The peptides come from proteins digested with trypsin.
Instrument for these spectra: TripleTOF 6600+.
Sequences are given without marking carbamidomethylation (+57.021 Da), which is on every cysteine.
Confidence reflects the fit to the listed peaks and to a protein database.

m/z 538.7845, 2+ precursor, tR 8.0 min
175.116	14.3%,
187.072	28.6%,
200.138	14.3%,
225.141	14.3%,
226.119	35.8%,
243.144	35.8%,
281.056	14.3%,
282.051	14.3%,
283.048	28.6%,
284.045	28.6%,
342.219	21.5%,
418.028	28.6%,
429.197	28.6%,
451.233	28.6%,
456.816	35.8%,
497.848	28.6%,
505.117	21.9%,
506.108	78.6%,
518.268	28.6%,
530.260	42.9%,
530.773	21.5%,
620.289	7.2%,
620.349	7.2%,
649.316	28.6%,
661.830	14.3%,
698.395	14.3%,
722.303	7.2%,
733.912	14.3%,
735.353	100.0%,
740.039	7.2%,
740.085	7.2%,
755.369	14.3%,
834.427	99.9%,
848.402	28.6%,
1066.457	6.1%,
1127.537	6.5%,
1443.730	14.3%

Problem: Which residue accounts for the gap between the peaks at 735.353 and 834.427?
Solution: A residue mass of 99.068, that of valine (V), matches the observed gap of 99.074.

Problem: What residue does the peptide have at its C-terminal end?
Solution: R, arginine.

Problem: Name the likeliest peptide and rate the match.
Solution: NKVFHEFR (very likely, 95%)

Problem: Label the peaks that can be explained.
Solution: 175.116: y1; 451.233: y3; 735.353: y5; 834.427: y6; 243.144: b2; 342.219: b3; 755.369: b6; 226.119: b2-NH3

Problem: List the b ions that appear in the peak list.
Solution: b2, b3 and b6.